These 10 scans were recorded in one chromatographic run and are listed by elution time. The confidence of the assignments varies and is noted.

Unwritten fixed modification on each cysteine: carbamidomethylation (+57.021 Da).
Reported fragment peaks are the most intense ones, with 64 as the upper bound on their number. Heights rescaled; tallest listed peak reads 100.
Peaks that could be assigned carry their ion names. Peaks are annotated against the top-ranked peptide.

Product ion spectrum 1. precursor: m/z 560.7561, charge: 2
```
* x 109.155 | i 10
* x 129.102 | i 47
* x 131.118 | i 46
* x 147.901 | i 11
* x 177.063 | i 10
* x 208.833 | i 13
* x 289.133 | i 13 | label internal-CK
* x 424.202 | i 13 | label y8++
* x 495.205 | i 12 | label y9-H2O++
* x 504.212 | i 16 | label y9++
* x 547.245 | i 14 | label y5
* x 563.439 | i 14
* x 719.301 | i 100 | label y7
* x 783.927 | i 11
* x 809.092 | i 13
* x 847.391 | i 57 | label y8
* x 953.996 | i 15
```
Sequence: ICKGDEGGER - 90%
Mods: only the fixed ones; Precursor mass error: -0.2 ppm; Matched intensity: 55%; Backbone bonds with an ion: 4 of 9; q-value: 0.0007; Species: Homo sapiens

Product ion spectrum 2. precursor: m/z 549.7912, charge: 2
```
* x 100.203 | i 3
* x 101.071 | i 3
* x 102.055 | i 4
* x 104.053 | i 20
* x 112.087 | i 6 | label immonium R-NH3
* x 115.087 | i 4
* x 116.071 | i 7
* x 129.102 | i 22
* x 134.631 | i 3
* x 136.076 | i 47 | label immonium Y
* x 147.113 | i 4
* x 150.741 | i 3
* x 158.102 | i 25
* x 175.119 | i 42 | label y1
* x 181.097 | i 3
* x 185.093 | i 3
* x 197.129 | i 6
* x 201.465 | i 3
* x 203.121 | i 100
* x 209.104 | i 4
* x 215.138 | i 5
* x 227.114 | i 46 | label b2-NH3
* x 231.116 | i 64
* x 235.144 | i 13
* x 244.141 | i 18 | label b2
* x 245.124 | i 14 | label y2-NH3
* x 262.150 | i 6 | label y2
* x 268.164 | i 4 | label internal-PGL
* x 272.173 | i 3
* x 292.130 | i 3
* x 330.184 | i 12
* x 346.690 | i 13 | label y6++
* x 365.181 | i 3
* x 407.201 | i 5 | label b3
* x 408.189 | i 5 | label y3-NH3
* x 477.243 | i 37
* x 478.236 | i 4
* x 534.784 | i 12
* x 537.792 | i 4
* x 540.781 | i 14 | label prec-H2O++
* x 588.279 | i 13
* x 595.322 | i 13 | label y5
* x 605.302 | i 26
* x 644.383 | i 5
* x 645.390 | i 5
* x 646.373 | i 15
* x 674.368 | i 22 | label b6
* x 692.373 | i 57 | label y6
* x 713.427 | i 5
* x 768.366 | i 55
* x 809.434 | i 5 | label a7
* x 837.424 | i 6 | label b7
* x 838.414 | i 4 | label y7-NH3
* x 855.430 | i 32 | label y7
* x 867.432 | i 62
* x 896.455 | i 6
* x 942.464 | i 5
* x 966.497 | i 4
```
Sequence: SRYPGLYSR - 99%
Mods: none; Precursor mass error: +5.5 ppm; Matched intensity: 38%; Backbone bonds with an ion: 6 of 8; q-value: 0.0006; Species: Homo sapiens

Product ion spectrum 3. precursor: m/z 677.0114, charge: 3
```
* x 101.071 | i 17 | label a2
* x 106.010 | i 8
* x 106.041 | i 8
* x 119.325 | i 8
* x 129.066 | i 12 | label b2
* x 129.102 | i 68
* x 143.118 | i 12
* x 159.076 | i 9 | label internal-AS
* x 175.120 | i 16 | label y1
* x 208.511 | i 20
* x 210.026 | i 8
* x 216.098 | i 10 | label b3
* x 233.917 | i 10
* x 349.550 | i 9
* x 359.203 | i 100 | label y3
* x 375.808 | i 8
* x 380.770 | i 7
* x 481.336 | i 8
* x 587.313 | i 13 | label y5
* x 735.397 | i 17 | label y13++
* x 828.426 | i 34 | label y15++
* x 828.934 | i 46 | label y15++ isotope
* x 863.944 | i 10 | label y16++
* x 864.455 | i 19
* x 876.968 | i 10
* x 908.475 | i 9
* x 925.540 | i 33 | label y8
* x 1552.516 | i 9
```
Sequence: GASSAGEASEKEPLKLDPSR - 90%
Mods: none; Precursor mass error: +0.0 ppm; Matched intensity: 59%; Backbone bonds with an ion: 9 of 19; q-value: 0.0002; Species: Homo sapiens

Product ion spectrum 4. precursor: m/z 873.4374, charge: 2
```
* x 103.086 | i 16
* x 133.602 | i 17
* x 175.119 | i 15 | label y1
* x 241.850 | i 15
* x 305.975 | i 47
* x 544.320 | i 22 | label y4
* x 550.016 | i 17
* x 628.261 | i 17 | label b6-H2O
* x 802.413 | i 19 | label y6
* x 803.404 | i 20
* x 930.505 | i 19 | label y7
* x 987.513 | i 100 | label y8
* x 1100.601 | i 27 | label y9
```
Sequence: LSDDNTIGKEEIQQR - 90%
Mods: none; Precursor mass error: +0.6 ppm; Matched intensity: 62%; Backbone bonds with an ion: 6 of 14; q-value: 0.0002; Species: Homo sapiens

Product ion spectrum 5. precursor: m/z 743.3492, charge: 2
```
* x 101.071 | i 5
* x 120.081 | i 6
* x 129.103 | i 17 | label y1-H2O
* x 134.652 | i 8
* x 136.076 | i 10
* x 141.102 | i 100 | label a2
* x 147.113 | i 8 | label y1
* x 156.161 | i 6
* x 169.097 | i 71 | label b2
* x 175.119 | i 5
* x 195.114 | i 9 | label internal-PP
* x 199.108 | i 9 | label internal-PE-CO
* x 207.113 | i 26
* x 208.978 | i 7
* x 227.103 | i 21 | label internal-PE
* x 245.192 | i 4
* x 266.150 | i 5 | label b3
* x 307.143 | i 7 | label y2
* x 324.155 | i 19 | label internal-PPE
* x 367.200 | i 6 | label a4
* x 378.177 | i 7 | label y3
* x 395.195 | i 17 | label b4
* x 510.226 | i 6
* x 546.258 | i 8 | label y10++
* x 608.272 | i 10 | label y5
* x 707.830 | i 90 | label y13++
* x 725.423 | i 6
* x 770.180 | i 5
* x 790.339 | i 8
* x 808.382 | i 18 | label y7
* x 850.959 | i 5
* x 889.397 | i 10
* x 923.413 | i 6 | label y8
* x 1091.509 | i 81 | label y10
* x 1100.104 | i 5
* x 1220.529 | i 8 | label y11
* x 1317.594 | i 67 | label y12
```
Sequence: APPEPADSLTEACK - 99%
Mods: only the fixed ones; Precursor mass error: +1.4 ppm; Matched intensity: 83%; Backbone bonds with an ion: 10 of 13; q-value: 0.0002; Species: Homo sapiens

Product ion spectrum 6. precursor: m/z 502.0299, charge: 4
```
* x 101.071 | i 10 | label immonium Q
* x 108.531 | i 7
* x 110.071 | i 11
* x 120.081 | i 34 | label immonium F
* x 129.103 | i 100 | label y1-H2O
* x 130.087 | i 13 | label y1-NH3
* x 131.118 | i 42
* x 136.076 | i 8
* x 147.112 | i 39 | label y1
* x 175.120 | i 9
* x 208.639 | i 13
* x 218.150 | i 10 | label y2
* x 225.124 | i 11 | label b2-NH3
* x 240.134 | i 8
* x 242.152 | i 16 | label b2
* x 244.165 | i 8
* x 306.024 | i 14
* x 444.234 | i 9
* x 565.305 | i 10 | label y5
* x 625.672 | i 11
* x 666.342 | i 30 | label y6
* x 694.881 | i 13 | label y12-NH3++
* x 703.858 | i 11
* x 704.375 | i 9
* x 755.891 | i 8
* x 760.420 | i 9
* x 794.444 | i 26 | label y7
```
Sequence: LQTEKQELLQKTEAFAK - 90%
Mods: none; Precursor mass error: +0.7 ppm; Matched intensity: 64%; Backbone bonds with an ion: 6 of 16; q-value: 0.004; Species: Homo sapiens

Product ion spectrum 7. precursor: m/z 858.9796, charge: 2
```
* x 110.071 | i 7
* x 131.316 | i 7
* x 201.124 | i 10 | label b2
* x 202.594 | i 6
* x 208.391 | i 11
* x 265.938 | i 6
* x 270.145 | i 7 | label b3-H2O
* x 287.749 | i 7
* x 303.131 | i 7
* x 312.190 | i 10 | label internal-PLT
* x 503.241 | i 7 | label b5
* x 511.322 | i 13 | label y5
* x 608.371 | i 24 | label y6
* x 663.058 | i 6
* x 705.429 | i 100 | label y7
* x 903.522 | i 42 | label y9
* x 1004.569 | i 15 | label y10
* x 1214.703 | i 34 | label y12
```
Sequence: VTSTNPLTPTPPPPVAK - 90%
Mods: none; Precursor mass error: -0.7 ppm; Matched intensity: 82%; Backbone bonds with an ion: 7 of 16; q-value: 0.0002; Species: Homo sapiens

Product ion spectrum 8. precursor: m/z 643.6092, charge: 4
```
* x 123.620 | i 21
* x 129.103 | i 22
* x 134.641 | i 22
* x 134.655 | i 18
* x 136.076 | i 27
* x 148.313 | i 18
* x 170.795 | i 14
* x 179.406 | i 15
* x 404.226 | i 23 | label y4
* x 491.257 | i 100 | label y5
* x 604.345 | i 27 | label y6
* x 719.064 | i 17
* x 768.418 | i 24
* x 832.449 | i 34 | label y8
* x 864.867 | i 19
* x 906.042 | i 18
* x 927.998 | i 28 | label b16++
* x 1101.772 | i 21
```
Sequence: LRQELQSLKVDTQSLDLLSSAAR - 60% / none of these - 40%

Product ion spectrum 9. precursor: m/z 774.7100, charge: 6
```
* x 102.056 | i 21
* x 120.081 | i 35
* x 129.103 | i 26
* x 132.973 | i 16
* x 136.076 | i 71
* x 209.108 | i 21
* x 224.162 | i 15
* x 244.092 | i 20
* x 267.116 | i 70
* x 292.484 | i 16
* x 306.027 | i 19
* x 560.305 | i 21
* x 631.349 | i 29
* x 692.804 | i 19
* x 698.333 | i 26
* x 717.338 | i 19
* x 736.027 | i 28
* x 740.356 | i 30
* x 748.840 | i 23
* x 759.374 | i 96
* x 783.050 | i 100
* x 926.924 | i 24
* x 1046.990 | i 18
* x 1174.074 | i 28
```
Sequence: unidentified

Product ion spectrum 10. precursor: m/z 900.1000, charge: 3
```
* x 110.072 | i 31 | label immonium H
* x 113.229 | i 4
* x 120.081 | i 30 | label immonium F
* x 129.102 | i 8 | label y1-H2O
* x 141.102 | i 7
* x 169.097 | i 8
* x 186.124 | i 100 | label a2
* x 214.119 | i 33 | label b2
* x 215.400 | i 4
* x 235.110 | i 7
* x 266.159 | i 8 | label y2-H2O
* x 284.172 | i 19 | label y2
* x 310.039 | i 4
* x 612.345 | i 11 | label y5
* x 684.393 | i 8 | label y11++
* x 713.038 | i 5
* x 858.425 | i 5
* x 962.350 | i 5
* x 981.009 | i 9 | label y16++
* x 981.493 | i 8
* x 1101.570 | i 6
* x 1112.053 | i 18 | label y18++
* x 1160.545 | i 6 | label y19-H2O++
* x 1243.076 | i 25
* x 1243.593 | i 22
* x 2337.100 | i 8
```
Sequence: NVFDFDSYNNDMREILINTLHK - 90%
Mods: none; Precursor mass error: -2.8 ppm; Matched intensity: 71%; Backbone bonds with an ion: 6 of 21; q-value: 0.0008; Species: Homo sapiens

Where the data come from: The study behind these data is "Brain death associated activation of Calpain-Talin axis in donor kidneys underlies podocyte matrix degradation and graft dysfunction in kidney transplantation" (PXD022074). The sample is from Homo sapiens. The sample: run type: fraction series; material: kidney cortex biopsy, pooled; fraction: gel slice 07. The protease used was trypsin. Spectra from Q Exactive HF.